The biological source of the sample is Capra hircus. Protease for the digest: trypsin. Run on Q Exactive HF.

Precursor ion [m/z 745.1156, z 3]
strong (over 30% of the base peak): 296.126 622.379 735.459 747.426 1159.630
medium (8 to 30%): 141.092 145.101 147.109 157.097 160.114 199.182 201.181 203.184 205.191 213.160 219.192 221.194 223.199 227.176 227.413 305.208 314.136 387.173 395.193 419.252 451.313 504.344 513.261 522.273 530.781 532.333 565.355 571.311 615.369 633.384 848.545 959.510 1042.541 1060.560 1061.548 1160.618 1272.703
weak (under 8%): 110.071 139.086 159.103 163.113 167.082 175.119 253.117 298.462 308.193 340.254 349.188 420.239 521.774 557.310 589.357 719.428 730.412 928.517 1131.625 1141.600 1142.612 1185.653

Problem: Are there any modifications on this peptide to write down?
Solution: Yes, an iTRAQ 8-plex tag on the N-terminus, deamidation on N6 and an iTRAQ 8-plex tag on K15.

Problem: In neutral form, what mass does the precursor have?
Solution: Neutral mass: 2232.325 Da; formula: (m/z − 1.00728) × 3.

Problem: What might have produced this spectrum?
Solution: (+304.21)-NLTNPN(+0.98)TVIILIGNK(+304.21) - confident

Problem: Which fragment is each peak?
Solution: 747.426 = b4 | 622.379 = y3 | 735.459 = y4 | 1159.630 = b8 | 451.313 = y1 | 419.252 = b1 | 1042.541 = b7-H2O | 633.384 = b3 | 1060.560 = b7 | 532.333 = b2 | 227.176 = int II | 565.355 = y2 | 1272.703 = b9 | 848.545 = y5 | 305.208 = whole tag | 959.510 = b6 | 615.369 = b3-H2O | 504.344 = a2 | 213.160 = int VI | 1142.612 = b8-NH3 | 730.412 = b4-NH3 | 719.428 = a4 | 1131.625 = a8 | 1141.600 = b8-H2O

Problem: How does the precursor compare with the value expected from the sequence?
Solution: Since the calculated m/z is 745.1174, the error works out to -2.4 ppm.

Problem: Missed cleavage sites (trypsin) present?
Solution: Missed cleavages: none.

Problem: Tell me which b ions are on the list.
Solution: b1, b2, b3, b4, b6, b7, b8 and b9.